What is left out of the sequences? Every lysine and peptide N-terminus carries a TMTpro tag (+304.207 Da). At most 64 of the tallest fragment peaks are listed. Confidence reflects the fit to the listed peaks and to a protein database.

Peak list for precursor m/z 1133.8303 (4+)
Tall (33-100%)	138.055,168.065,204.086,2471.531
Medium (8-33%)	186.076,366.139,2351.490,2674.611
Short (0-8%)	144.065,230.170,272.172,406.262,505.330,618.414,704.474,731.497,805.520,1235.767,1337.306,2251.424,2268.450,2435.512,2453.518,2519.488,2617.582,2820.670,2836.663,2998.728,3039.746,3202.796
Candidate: TVLISKNVTKPR carrying about 2264 Da of N-glycan of unsettled composition
Confidence: fairly high
Neutral mass: 4531.292 Da
Peak assignments:
- 272.172: y2
- 704.474: y3
- 805.520: y4
- 406.262: b1
- 505.330: b2
- 618.414: b3
- 731.497: b4
- 138.055: HexNAc fragment
- 144.065: HexNAc fragment
- 168.065: HexNAc-2H2O
- 186.076: HexNAc-H2O
- 204.086: HexNAc
- 366.139: HexHexNAc
- 2268.450: Y0
- 2471.531: Y1
- 2617.582: Y1+Fuc
- 2674.611: Y2
- 2820.670: Y2+Fuc
- 2836.663: Y3
- 2998.728: Y4

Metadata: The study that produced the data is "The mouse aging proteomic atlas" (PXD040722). Sample from Mus musculus. Experimental condition: strain: C57BL/6J; genotype: wild type; mixed in run: ages 6, 15, 24 and 30 months. Digestion protease: trypsin. Acquisition instrument: Orbitrap Fusion Lumos.